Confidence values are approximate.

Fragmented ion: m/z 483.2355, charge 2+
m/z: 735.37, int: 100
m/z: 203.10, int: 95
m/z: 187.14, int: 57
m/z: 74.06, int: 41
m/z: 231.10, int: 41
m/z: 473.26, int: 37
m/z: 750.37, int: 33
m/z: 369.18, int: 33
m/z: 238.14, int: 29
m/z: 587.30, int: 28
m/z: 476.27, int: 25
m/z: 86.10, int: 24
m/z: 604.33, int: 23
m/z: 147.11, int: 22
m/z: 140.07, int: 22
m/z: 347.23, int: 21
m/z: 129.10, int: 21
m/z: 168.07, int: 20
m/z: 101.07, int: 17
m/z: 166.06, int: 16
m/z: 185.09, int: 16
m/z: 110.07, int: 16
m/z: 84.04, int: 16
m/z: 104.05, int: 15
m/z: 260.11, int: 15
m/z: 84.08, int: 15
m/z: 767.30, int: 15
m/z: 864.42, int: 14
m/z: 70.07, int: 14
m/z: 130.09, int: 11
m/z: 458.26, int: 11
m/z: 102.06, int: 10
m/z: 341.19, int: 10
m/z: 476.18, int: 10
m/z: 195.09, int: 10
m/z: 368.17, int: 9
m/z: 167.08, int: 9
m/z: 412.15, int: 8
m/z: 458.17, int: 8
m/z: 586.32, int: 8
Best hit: TEMQESLK [0.99]
Mods: none
Formula: C39H68N10O16S
Error: +3.0 ppm
Backbone bonds with an ion: 6 of 7
Protein: ATP-dependent protease ATPase subunit HslU (hslU, A0A0B7GV17)
Location: 131-138
Measured neutral mass: 964.456 Da
Fragment assignments:
a(1)+: 74.06
imm. E-H2O: 84.04
imm. K-NH3: 84.08
imm. L/I: 86.10
imm. Q: 101.07
imm. E: 102.06
imm. M: 104.05
y(1)-H2O+: 129.10
y(1)-NH3+: 130.09
y(1)+: 147.11
a(2)+: 203.10
b(2)+: 231.10
MQ internal: 260.11
y(3)+: 347.23
y(4)-H2O+: 458.26
MQES internal: 476.18
y(4)+: 476.27
y(5)-H2O+: 586.32
y(5)-NH3+: 587.30
y(5)+: 604.33
y(6)+: 735.37
y(7)+: 864.42

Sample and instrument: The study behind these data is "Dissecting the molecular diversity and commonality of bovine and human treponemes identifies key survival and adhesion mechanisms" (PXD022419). The digest was prepared with trypsin. Spectra were acquired on Q Exactive.